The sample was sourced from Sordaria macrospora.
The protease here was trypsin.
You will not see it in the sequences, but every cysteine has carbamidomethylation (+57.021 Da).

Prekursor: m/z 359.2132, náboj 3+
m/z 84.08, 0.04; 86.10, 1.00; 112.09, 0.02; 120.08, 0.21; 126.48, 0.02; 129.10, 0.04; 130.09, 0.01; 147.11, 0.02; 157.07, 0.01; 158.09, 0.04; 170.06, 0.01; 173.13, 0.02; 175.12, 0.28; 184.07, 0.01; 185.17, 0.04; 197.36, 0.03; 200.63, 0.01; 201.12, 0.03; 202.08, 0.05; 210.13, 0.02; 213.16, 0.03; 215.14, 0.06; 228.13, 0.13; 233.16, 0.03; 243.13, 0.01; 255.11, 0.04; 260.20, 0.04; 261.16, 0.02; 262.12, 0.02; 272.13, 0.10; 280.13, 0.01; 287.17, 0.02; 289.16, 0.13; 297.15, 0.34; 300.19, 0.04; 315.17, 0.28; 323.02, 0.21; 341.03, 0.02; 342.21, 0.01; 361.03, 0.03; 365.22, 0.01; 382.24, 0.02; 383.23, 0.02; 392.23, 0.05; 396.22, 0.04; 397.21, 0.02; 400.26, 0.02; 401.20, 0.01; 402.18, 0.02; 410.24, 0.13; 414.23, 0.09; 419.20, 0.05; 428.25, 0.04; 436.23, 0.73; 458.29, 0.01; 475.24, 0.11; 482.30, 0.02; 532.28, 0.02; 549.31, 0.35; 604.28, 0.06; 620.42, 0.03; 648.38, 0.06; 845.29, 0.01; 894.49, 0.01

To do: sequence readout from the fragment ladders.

Precursor at m/z 359.2132 and 3+, hence neutral mass 1074.618 Da.

y ladder, starting at 19.018 for water plus a proton, read from the C-terminus:
y1 175.12: +156.10 = R
y2 289.16: +114.04 = N
y3 436.23: +147.07 = F
y4 549.31: +113.08 = L/I
y5 648.38: +99.07 = V
Remaining mass between the last y ion and MH+: 427.25 = a stretch that the mass alone does not identify

We read the b series from the N-terminus, starting from a proton (1.007):
b2 228.13: +227.12 = a gap that fits A + R, or L/I + N, or Q + V (order open)
b3 315.17: +87.04 = S
b4 428.25: +113.08 = L/I

That gives <227.12>SLVLFNR; these steps do not settle the rest. L = Leu or Ile.

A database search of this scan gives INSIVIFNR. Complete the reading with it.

227.12 = IN (calculated 227.127)
The whole peptide comes to 1074.619 Da, against 1074.618 measured.

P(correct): 99%
Peak labels:
86.10,imm. L/I
112.09,imm. R-17
120.08,imm. F
158.09,y(1)-17
173.13,int. SI-28
175.12,y(1)
184.07,int. NS-18
185.17,int. IV-28
201.12,int. SI
202.08,int. NS
213.16,int. IV
228.13,b(2)
233.16,int. IF-28
261.16,int. IF
262.12,int. FN
272.13,y(2)-17
287.17,a(3)
289.16,y(2)
297.15,b(3)-18
300.19,int. SIV
315.17,b(3)
400.26,a(4)
410.24,b(4)-18
414.23,int. NSIV
419.20,y(3)-17
428.25,b(4)
436.23,y(3)
532.28,y(4)-17
549.31,y(4)
648.38,y(5)